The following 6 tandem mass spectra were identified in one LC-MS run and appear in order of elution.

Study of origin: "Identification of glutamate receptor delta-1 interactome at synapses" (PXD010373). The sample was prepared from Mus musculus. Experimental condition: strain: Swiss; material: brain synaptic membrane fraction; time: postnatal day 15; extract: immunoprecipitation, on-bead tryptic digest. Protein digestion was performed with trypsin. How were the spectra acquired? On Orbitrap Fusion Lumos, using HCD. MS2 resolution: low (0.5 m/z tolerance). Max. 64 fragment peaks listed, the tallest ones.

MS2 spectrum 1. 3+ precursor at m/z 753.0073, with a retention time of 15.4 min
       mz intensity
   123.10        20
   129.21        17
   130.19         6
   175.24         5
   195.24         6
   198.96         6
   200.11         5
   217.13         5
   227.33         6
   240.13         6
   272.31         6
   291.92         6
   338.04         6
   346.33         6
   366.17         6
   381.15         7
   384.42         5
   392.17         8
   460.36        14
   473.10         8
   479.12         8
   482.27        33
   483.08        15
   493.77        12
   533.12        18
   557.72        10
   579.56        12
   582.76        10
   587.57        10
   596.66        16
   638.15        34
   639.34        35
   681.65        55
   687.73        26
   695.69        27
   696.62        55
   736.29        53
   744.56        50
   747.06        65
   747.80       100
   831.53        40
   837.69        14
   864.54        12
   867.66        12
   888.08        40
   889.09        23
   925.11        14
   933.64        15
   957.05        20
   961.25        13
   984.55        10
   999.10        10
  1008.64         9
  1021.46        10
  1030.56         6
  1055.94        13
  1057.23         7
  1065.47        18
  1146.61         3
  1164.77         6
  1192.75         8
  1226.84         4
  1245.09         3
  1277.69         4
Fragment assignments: 392.17 -> y(4)+, 1065.47 -> y(10)+, 533.12 -> y(10)++, 831.53 -> y(15)++, 888.08 -> y(16)++, 638.15 -> y(17)+++, 1021.46 -> y(18)++, 217.13 -> b(2)+, 346.33 -> b(3)+, 1192.75 -> b(10)+, 596.66 -> b(10)++, 696.62 -> b(12)++, 933.64 -> b(16)++, 999.10 -> b(17)++, 1055.94 -> b(19)++, 129.21 -> y(1)-H2O+, 198.96 -> b(2)-H2O+, 687.73 -> b(12)-H2O++ or b(12)-NH3++, 747.06 -> parent-H2O+++
Ranking:
1) SEEHIDSKEHAKESEEMGGK [90%]
Theoretical neutral mass: 2255.9965 Da | Protein: Microtubule-associated protein 2 (Map2, P20357) | Organism: Mus musculus

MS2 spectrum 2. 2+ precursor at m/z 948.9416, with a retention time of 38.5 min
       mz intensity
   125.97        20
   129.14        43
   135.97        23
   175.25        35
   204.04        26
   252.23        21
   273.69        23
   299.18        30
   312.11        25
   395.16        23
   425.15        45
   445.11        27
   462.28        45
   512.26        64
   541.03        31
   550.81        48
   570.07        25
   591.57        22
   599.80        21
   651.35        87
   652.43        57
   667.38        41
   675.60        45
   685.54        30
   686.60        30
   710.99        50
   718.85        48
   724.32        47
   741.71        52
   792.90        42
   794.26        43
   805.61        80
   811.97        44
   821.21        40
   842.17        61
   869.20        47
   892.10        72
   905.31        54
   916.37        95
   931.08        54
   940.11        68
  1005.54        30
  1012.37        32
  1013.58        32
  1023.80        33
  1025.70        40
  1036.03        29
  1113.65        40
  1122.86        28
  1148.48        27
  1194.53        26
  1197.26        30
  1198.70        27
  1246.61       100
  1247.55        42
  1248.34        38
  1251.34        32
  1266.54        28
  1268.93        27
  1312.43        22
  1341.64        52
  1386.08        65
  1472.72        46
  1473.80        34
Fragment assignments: 312.11 -> y(2)+, 651.35 -> y(5)+, 1012.37 -> y(8)+, 1472.72 -> y(12)+, 805.61 -> y(13)++, 512.26 -> b(5)+, 1246.61 -> b(11)+, 175.25 -> y(1)+ or b(2)+, 425.15 -> b(4)+ or y(3)+, 940.11 -> parent-H2O++, 1247.55 -> b(11)+ iso1, 1473.80 -> y(12)+ iso1
Ranking:
1) SSIHSEEDDFVPELHR [99%]
Theoretical neutral mass: 1895.8650 Da | Protein: Rho GTPase-activating protein 32 (Arhgap32, Q811P8) | Organism: Mus musculus

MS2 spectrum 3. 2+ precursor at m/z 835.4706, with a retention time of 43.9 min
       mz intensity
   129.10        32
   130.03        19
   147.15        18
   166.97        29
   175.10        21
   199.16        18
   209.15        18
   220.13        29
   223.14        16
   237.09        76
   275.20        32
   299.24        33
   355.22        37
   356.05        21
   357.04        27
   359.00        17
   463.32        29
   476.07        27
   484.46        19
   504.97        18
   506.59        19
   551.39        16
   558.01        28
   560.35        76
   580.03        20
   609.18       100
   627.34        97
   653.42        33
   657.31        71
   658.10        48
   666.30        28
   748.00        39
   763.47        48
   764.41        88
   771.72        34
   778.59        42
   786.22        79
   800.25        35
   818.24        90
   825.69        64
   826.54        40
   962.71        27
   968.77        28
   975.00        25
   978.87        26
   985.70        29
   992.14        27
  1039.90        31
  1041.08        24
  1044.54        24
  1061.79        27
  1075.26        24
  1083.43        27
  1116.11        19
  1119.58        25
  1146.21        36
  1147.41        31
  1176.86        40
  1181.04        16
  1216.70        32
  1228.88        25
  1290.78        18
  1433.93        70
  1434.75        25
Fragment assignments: 147.15 -> y(1)+, 275.20 -> y(2)+, 962.71 -> y(9)+, 1061.79 -> y(10)+, 1176.86 -> y(11)+, 1433.93 -> y(14)+, 786.22 -> y(15)++, 237.09 -> b(2)+, 609.18 -> b(6)+, 129.10 -> y(1)-H2O+, 1044.54 -> y(10)-NH3+, 580.03 -> y(11)-H2O++, 476.07 -> b(5)-H2O+, 209.15 -> a(2)+, 1434.75 -> y(14)+ iso1
Ranking:
1) VHGSIDVGLSVMSIKK [90%]
Theoretical neutral mass: 1668.9233 Da | Protein: Oxysterol-binding protein-related protein 6 (Osbpl6, Q8BXR9) | Organism: Mus musculus

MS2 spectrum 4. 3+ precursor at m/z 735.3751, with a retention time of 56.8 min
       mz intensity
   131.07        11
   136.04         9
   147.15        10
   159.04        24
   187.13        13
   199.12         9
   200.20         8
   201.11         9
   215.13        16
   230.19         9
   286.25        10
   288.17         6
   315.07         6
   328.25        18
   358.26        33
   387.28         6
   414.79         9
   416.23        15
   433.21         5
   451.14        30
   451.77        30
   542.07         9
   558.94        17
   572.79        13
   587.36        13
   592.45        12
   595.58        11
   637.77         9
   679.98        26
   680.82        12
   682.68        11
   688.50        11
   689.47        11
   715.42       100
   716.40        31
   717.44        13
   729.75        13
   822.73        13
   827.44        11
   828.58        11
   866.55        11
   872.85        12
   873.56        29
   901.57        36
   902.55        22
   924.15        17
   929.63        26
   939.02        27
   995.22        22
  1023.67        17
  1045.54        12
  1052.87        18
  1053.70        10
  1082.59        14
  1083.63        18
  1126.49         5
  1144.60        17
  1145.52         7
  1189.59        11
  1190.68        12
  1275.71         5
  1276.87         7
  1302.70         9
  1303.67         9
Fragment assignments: 147.15 -> y(1)+, 416.23 -> y(3)+, 715.42 -> y(6)+, 828.58 -> y(7)+, 414.79 -> y(7)++, 929.63 -> y(8)+, 387.28 -> y(10)+++, 866.55 -> y(15)++, 924.15 -> y(16)++, 1023.67 -> y(18)++, 159.04 -> b(2)+, 230.19 -> b(3)+, 358.26 -> b(4)+, 1045.54 -> b(10)+, 1144.60 -> b(11)+, 572.79 -> b(11)++, 1275.71 -> b(12)+, 286.25 -> y(2)-NH3+, 1126.49 -> b(11)-H2O+, 679.98 -> b(13)-H2O++, 131.07 -> a(2)+, 729.75 -> parent-H2O+++, 716.40 -> y(6)+ iso1, 1145.52 -> b(11)+ iso1
Ranking:
1) SAAQDLDRMGVMTLPSDLRK [99%]
Theoretical neutral mass: 2203.1089 Da | Protein: Liprin-alpha 4 (Ppfia4, B8QI36) | Organism: Mus musculus

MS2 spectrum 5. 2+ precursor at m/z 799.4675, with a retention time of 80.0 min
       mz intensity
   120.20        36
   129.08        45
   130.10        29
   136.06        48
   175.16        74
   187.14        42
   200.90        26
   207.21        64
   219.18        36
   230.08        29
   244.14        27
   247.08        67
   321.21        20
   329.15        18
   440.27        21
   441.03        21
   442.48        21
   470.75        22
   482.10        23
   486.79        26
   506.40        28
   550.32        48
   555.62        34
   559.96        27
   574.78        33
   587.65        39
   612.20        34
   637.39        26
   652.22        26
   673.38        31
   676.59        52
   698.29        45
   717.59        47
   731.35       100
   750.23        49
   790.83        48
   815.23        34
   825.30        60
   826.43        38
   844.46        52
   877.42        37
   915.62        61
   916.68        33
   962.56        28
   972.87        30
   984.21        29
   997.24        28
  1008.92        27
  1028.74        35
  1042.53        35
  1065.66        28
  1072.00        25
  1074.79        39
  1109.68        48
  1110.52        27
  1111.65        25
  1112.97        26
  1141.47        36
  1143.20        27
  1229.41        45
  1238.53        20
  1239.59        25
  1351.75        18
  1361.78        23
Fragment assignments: 175.16 -> y(1)+, 731.35 -> y(7)+, 844.46 -> y(8)+, 915.62 -> y(9)+, 1028.74 -> y(10)+, 1141.47 -> y(11)+, 200.90 -> b(2)+, 329.15 -> b(3)+, 440.27 -> b(4)-NH3+, 790.83 -> parent-H2O++, 916.68 -> y(9)+ iso1
Ranking:
1) LSQQLLALGADVTLR [99%]
Theoretical neutral mass: 1596.9199 Da | Protein: CAP-Gly domain-containing linker protein 3 (Clip3, B9EHT4) | Organism: Mus musculus

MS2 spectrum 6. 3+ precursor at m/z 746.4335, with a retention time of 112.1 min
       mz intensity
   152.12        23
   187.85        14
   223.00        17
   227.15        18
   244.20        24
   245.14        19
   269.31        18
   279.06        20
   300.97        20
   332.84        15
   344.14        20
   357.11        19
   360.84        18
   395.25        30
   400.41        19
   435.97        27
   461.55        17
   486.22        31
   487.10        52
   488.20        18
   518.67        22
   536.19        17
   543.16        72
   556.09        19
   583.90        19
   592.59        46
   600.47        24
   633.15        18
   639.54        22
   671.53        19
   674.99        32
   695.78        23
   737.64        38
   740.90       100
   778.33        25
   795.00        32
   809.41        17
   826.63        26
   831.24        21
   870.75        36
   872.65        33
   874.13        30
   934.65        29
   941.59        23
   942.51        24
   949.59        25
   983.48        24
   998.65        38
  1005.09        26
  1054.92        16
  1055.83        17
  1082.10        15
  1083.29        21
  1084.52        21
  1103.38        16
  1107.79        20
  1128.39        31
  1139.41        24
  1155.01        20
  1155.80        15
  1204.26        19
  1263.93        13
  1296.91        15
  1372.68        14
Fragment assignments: 244.20 -> y(2)+, 400.41 -> y(3)+, 600.47 -> y(5)+, 300.97 -> y(5)++, 671.53 -> y(6)+, 870.75 -> y(8)+, 435.97 -> y(8)++, 941.59 -> y(9)+, 872.65 -> b(7)+, 486.22 -> b(8)++, 543.16 -> b(9)++, 592.59 -> b(10)++, 1296.91 -> b(11)+, 227.15 -> y(2)-NH3+
Ranking:
1) QRMDILDVLVLAAQALSRPK [99%]
Theoretical neutral mass: 2236.2726 Da